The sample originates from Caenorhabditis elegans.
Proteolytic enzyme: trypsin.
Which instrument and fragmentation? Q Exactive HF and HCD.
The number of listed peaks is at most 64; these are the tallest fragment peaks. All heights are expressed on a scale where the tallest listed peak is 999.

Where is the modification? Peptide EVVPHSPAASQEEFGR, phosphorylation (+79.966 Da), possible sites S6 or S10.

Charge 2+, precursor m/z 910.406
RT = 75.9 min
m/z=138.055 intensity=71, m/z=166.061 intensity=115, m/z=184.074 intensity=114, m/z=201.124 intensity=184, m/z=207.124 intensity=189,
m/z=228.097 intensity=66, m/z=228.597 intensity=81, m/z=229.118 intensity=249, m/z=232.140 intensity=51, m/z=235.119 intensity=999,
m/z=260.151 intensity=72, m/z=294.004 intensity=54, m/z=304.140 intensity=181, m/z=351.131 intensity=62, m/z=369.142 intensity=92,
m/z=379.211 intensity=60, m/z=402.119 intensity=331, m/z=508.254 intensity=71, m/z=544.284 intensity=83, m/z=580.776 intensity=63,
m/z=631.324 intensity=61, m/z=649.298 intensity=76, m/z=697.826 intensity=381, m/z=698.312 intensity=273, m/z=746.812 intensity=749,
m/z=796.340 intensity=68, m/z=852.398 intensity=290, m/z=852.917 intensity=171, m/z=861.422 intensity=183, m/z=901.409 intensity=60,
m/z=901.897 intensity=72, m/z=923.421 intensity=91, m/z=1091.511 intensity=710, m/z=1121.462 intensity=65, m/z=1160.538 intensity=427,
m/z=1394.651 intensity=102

The modification is on S6: EVVPHS(+79.97)PAASQEEFGR. A modification at S6 accounts for y(7) at 852.398, y(8) at 923.421 and y(10) at 1091.511, whereas one at S10 does not.

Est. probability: 99%
Fragment matches: 201.124 = a(2), 207.124 = internal PH-CO, 229.118 = b(2), 232.140 = y(2), 235.119 = internal PH, 379.211 = y(3), 402.119 = internal PHS(+79.97), 508.254 = y(4), 544.284 = b(5)-H2O, 580.776 = y(11)-H3PO4++, 631.324 = b(6)-H3PO4, 649.298 = y(12)-H3PO4++, 697.826 = y(13)-H3PO4++, 746.812 = y(13)++, 796.340 = y(14)++, 852.398 = y(7), 861.422 = p-H3PO4++, 901.409 = p-H2O++, 901.897 = p-NH3++, 923.421 = y(8), 1091.511 = y(10), 1160.538 = y(11)-H3PO4, 1394.651 = y(13)-H3PO4